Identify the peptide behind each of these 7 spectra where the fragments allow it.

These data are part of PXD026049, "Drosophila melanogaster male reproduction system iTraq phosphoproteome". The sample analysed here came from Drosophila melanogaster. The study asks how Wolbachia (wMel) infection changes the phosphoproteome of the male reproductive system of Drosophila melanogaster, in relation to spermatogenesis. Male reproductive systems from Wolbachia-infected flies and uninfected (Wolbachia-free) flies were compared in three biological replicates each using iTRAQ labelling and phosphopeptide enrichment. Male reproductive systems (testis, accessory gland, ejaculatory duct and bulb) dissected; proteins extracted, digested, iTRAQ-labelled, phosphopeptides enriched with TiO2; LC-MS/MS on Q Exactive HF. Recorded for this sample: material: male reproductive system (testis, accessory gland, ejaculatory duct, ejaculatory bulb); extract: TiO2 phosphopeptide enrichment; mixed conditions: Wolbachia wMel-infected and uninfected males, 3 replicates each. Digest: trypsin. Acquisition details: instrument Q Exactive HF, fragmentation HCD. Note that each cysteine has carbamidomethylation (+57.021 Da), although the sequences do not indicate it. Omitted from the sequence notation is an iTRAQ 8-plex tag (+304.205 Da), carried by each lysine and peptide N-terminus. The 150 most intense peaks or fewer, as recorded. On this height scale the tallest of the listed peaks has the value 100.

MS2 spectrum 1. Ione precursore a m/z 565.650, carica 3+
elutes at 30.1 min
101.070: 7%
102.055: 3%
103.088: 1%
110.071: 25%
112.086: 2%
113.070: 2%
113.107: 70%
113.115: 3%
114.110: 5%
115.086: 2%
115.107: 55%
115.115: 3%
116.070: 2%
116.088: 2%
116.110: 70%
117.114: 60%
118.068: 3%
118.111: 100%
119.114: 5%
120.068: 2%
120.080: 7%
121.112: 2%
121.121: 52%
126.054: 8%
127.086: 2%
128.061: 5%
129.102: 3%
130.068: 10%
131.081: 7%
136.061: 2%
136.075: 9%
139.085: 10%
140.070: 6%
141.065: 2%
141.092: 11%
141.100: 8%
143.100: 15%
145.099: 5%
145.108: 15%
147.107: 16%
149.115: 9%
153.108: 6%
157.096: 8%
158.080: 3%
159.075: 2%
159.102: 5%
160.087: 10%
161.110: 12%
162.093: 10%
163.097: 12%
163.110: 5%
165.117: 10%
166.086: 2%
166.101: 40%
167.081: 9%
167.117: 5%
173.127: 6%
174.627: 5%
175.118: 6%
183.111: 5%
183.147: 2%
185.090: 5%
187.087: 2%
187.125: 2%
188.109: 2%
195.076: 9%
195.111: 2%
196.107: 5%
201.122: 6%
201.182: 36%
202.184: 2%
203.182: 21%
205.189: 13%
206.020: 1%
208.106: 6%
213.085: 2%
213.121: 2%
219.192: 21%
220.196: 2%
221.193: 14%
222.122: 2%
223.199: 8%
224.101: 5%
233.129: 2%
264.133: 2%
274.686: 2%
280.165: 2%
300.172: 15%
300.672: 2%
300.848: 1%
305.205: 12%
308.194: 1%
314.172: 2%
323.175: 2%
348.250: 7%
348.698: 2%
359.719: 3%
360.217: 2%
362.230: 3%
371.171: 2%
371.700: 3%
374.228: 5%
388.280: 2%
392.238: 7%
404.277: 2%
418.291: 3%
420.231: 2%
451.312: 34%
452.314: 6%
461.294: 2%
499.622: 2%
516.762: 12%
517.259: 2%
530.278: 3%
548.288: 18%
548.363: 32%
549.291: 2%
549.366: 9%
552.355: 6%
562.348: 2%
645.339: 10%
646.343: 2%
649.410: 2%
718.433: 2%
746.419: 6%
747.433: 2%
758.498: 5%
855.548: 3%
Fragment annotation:
m/z 451.312: y1 +K
m/z 548.363: y2 +P
m/z 274.686: y2^2
m/z 758.498: y4 +PL
m/z 855.548: y5 +P
m/z 392.238: b1 +S
m/z 548.288: b3-H3PO4
m/z 645.339: b4-H3PO4
m/z 113.107: reporter ion
m/z 113.115: reporter ion
m/z 114.110: reporter ion
m/z 115.107: reporter ion
m/z 115.115: reporter ion
m/z 116.110: reporter ion
m/z 117.114: reporter ion
m/z 118.111: reporter ion
m/z 119.114: reporter ion
m/z 121.112: reporter ion
m/z 121.121: reporter ion
m/z 452.314: y1 M+1
m/z 549.291: b3-H3PO4 M+1
m/z 549.366: y2 M+1
m/z 646.343: b4-H3PO4 M+1
Ranking:
* SSS[+79.9663]PPPPLPK - 85%
* SS[+79.9663]SPPPPLPK - 15%
These differ only in where the modification sits.
Calculated mass: 1693.9265 Da; Intensity explained: 46%; Cleavages seen: 5 of 9

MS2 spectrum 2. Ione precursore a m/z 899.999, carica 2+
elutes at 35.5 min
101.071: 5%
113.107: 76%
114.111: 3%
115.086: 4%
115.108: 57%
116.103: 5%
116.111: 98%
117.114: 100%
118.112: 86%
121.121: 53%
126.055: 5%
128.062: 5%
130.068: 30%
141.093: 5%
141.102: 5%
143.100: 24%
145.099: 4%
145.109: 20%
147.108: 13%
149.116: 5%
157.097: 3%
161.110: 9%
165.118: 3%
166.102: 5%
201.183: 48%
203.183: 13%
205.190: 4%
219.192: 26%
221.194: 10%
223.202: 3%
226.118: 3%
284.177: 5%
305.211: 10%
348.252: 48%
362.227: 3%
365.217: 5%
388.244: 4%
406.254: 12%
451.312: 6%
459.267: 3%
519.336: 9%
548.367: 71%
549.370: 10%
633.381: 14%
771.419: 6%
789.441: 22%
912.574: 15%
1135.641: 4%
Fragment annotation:
m/z 451.312: y1 +K
m/z 548.367: y2 +P
m/z 912.574: y6
m/z 406.254: b1 +T
m/z 519.336: b2 +L
m/z 633.381: b3 +N
m/z 789.441: b5-H3PO4
m/z 305.211: whole tag
m/z 113.107: reporter ion
m/z 114.111: reporter ion
m/z 115.108: reporter ion
m/z 116.103: reporter ion
m/z 116.111: reporter ion
m/z 117.114: reporter ion
m/z 118.112: reporter ion
m/z 121.121: reporter ion
m/z 549.370: y2 M+1
Ranking:
* TLNSS[+79.9663]PPAVPK - 75%
* TLNS[+79.9663]SPPAVPK - 25%
These differ only in where the modification sits.

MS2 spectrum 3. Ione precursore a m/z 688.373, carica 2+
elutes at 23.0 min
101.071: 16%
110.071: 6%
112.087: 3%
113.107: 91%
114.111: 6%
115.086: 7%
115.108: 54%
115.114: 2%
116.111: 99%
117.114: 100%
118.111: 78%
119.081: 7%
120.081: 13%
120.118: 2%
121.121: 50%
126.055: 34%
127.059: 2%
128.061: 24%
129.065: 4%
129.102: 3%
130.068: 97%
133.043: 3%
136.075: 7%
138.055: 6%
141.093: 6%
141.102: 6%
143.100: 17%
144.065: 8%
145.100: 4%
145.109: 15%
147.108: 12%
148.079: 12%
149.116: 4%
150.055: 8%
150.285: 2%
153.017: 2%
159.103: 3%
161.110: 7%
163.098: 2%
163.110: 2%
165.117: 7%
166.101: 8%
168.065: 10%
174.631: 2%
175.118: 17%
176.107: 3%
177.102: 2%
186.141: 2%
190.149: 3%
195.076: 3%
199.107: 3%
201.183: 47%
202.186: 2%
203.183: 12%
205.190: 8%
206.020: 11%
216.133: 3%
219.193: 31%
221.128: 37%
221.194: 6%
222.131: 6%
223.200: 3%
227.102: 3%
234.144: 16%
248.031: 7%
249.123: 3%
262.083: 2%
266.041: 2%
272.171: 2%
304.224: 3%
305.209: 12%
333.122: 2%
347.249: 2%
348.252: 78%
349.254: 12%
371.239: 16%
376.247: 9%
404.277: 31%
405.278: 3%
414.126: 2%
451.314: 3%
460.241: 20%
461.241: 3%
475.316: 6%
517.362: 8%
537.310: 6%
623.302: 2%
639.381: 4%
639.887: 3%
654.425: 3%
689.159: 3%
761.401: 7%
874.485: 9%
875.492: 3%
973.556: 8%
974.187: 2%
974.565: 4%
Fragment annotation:
m/z 175.118: y1 +R
m/z 371.239: y3 +PV
m/z 404.277: b1 +V
m/z 517.362: b2 +I
m/z 654.425: b3 +H
m/z 537.310: y5-H3PO4
m/z 761.401: y7-H3PO4
m/z 874.485: y8-H3PO4
m/z 639.381: prec-H3PO4^2
m/z 110.071: imm. H
m/z 112.087: imm. R-NH3
m/z 305.209: whole tag
m/z 113.107: reporter ion
m/z 114.111: reporter ion
m/z 115.108: reporter ion
m/z 115.114: reporter ion
m/z 116.111: reporter ion
m/z 117.114: reporter ion
m/z 118.111: reporter ion
m/z 120.118: reporter ion
m/z 121.121: reporter ion
m/z 405.278: b1 M+1
m/z 639.887: prec-H3PO4^2 M+1
m/z 875.492: y8-H3PO4 M+1
Ranking:
* VIHSPS[+79.9663]PVR - 55%
* VIHS[+79.9663]PSPVR - 35%
These differ only in where the modification sits.

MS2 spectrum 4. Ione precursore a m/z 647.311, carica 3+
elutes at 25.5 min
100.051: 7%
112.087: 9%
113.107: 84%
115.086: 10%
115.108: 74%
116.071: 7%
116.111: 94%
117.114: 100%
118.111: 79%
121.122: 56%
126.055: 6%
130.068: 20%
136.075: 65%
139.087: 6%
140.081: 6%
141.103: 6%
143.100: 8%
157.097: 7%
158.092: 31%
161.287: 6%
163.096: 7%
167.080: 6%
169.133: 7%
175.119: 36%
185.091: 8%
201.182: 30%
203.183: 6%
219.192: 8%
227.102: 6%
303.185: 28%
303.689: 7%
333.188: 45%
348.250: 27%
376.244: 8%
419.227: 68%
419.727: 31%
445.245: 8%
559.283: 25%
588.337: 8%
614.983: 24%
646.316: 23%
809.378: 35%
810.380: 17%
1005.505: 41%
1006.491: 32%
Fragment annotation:
m/z 175.119: y1 +R
m/z 333.188: y3 +TG
m/z 559.283: y5 +PE
m/z 809.378: y7 +YS
m/z 1005.505: y9 +PV
m/z 303.185: b3^2 +SGR
m/z 158.092: y1-NH3
m/z 588.337: b3-NH3
m/z 419.227: b5-H3PO4^2
m/z 157.097: internal-SP-CO
m/z 167.080: internal-SP-H2O
m/z 185.091: internal-SP
m/z 227.102: internal-PE
m/z 112.087: imm. R-NH3
m/z 136.075: imm. Y
m/z 113.107: reporter ion
m/z 115.108: reporter ion
m/z 116.111: reporter ion
m/z 117.114: reporter ion
m/z 118.111: reporter ion
m/z 121.122: reporter ion
m/z 303.689: b3^2 M+1
m/z 419.727: b5-H3PO4^2 M+1
m/z 810.380: y7 M+1
Ranking:
* SGRYS[+79.9663]PVYSPETGR - 90%
Calculated mass: 1938.9144 Da; Intensity explained: 79%; Cleavages seen: 6 of 13

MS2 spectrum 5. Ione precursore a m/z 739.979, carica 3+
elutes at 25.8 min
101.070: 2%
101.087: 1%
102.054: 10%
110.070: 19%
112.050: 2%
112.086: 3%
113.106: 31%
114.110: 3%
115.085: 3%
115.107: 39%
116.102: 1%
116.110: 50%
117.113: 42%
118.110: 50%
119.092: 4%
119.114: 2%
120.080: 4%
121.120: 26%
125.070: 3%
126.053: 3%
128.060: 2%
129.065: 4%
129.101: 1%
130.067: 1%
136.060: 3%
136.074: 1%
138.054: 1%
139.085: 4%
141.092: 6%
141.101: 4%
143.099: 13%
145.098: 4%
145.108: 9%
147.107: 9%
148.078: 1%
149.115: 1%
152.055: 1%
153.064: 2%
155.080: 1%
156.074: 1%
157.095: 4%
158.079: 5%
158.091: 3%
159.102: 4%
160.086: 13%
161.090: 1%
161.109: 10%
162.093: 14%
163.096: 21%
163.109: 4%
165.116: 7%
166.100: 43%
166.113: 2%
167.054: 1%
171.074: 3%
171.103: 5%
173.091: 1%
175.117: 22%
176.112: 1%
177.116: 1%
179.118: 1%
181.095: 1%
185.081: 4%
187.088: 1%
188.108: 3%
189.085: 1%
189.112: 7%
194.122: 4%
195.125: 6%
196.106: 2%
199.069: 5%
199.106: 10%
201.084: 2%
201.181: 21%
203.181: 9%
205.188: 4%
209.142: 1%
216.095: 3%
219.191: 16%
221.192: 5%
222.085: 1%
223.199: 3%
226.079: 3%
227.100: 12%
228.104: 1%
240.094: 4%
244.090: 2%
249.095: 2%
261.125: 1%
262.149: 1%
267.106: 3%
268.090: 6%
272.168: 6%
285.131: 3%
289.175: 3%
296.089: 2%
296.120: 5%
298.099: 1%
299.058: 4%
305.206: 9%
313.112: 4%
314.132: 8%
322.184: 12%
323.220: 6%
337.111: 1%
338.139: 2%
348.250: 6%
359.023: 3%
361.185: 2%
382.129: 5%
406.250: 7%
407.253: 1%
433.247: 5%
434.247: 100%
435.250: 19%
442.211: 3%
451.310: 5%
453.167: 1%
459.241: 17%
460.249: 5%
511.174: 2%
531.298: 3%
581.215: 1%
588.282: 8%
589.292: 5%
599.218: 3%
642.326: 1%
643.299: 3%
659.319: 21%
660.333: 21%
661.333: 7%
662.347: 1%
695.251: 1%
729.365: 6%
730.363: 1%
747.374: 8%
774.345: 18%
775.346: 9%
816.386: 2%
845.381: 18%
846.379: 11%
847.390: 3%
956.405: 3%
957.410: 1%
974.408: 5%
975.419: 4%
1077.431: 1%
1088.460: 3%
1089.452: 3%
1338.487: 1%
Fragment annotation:
m/z 175.117: y1 +R
m/z 322.184: y2 +F
m/z 459.241: y3 +H
m/z 588.282: y4 +E
m/z 659.319: y5 +A
m/z 774.345: y6 +D
m/z 845.381: y7 +A
m/z 1088.460: y9 +NE
m/z 434.247: b1 +E
m/z 531.298: b2 +P
m/z 747.374: b4 +ES
m/z 158.091: y1-NH3
m/z 442.211: y3-NH3
m/z 956.405: y8-H2O
m/z 729.365: b4-H2O
m/z 296.120: internal-PES-H2O
m/z 314.132: internal-PES
m/z 453.167: internal-DAEH
m/z 102.054: imm. E
m/z 110.070: imm. H
m/z 112.086: imm. R-NH3
m/z 113.106: reporter ion
m/z 114.110: reporter ion
m/z 115.107: reporter ion
m/z 116.102: reporter ion
m/z 116.110: reporter ion
m/z 117.113: reporter ion
m/z 118.110: reporter ion
m/z 119.114: reporter ion
m/z 121.120: reporter ion
m/z 435.250: b1 M+1
m/z 730.363: b4-H2O M+1
m/z 775.346: y6 M+1
m/z 846.379: y7 M+1
m/z 847.390: y7 M+2
m/z 957.410: y8-H2O M+1
Ranking:
* EPESS[+79.9663]TDNEADAEHFR - 50%
* EPESST[+79.9663]DNEADAEHFR - 40%
These differ only in where the modification sits.

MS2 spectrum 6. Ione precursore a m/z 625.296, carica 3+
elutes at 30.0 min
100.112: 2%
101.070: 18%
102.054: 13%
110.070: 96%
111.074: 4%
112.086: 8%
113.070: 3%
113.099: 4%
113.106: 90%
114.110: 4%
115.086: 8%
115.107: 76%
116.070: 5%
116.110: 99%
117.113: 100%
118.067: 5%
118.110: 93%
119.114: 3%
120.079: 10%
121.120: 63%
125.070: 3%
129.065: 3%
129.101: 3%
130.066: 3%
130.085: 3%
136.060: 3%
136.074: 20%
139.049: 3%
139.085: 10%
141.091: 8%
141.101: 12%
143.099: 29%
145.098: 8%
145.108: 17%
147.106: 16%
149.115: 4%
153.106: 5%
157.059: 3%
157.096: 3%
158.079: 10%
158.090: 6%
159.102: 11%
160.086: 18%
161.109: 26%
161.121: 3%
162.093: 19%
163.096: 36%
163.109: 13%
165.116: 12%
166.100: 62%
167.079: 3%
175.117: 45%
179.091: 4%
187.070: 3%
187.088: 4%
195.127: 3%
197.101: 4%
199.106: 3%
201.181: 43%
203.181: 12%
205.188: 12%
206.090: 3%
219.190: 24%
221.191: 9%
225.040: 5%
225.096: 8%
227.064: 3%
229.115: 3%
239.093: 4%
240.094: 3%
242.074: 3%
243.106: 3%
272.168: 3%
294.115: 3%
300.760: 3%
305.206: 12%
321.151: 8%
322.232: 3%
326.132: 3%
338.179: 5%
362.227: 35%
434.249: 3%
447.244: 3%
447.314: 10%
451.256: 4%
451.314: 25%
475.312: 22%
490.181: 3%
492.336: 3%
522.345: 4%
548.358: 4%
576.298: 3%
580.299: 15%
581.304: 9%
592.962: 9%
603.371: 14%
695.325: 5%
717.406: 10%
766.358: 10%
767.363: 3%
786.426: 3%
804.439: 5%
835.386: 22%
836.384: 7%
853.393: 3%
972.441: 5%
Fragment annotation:
m/z 175.117: y1 +R
m/z 338.179: y2 +Y
m/z 451.256: y3 +L
m/z 580.299: y4 +E
m/z 695.325: y5 +D
m/z 766.358: y6 +A
m/z 362.227: b1 +G
m/z 475.312: b2 +L
m/z 603.371: b3 +Q
m/z 717.406: b4 +N
m/z 804.439: b5 +S
m/z 158.090: y1-NH3
m/z 321.151: y2-NH3
m/z 835.386: y7-H3PO4
m/z 972.441: y8-H3PO4
m/z 786.426: b5-H2O
m/z 447.314: a2
m/z 101.070: imm. Q
m/z 102.054: imm. E
m/z 110.070: imm. H
m/z 112.086: imm. R-NH3
m/z 136.074: imm. Y
m/z 305.206: whole tag
m/z 113.106: reporter ion
m/z 114.110: reporter ion
m/z 115.107: reporter ion
m/z 116.110: reporter ion
m/z 117.113: reporter ion
m/z 118.110: reporter ion
m/z 119.114: reporter ion
m/z 121.120: reporter ion
m/z 111.074: imm. H M+1
m/z 581.304: y4 M+1
m/z 767.363: y6 M+1
m/z 836.384: y7-H3PO4 M+1
Ranking:
* GLQNSHS[+79.9663]ADELYR - 98%
Calculated mass: 1872.8674 Da; Intensity explained: 60%; Cleavages seen: 11 of 12

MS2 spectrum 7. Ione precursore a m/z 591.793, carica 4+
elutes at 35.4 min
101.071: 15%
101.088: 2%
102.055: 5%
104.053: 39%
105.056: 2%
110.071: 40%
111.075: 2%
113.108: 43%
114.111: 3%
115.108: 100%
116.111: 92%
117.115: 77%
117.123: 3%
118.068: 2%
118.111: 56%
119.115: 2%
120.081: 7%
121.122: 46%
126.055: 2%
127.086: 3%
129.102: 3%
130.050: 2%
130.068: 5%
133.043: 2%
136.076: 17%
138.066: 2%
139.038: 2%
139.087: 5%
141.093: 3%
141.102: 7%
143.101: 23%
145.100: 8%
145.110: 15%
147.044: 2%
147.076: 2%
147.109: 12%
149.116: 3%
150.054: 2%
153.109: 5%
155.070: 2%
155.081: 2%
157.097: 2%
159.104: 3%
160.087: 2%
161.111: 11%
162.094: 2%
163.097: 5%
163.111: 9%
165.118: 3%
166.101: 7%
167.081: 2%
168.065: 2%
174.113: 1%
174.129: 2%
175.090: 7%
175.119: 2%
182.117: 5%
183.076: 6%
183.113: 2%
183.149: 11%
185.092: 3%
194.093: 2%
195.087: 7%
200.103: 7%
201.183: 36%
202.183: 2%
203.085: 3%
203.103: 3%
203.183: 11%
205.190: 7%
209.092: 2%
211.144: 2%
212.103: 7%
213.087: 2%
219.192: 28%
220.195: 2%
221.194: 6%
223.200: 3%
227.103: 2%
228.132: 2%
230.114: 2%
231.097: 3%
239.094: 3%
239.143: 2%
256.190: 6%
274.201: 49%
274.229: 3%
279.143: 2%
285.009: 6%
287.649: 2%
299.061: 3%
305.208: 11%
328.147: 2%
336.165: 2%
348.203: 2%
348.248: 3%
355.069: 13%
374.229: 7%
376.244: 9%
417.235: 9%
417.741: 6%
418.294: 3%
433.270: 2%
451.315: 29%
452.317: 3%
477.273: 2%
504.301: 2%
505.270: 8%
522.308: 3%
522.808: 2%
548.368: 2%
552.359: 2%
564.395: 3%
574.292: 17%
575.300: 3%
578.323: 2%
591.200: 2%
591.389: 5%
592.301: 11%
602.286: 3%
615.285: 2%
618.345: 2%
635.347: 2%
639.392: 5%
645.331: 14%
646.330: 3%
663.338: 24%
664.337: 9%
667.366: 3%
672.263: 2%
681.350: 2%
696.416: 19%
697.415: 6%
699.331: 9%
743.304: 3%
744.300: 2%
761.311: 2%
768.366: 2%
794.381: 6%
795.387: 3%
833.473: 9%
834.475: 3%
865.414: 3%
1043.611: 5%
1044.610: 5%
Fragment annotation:
m/z 451.315: y1 +K
m/z 552.359: y2 +T
m/z 639.392: y3 +S
m/z 696.416: y4 +G
m/z 833.473: y5 +H
m/z 417.235: y5^2
m/z 1043.611: y7 +PI
m/z 522.308: y7^2
m/z 761.311: b4
m/z 578.323: y8-NH3^2
m/z 505.270: b2-H3PO4
m/z 672.263: b3-H2O
m/z 663.338: b4-H3PO4
m/z 743.304: b4-H2O
m/z 794.381: b5-H3PO4
m/z 865.414: b6-H3PO4
m/z 328.147: internal-TEP
m/z 348.203: internal-PIH
m/z 101.071: imm. Q
m/z 102.055: imm. E
m/z 104.053: imm. M
m/z 110.071: imm. H
m/z 305.208: whole tag
m/z 113.108: reporter ion
m/z 114.111: reporter ion
m/z 115.108: reporter ion
m/z 116.111: reporter ion
m/z 117.115: reporter ion
m/z 117.123: reporter ion
m/z 118.111: reporter ion
m/z 119.115: reporter ion
m/z 121.122: reporter ion
m/z 105.056: imm. M M+1
m/z 111.075: imm. H M+1
m/z 417.741: y5^2 M+1
m/z 452.317: y1 M+1
m/z 522.808: y7^2 M+1
m/z 664.337: b4-H3PO4 M+1
m/z 697.415: y4 M+1
m/z 795.387: b5-H3PO4 M+1
m/z 834.475: y5 M+1
m/z 1044.610: y7 M+1
Ranking:
* S[+79.9663]MSAMAQTEPIHGSTK - 90%
* SMS[+79.9663]AMAQTEPIHGSTK - 10%
These differ only in where the modification sits.
Calculated mass: 2363.1476 Da; Intensity explained: 56%; Cleavages seen: 7 of 15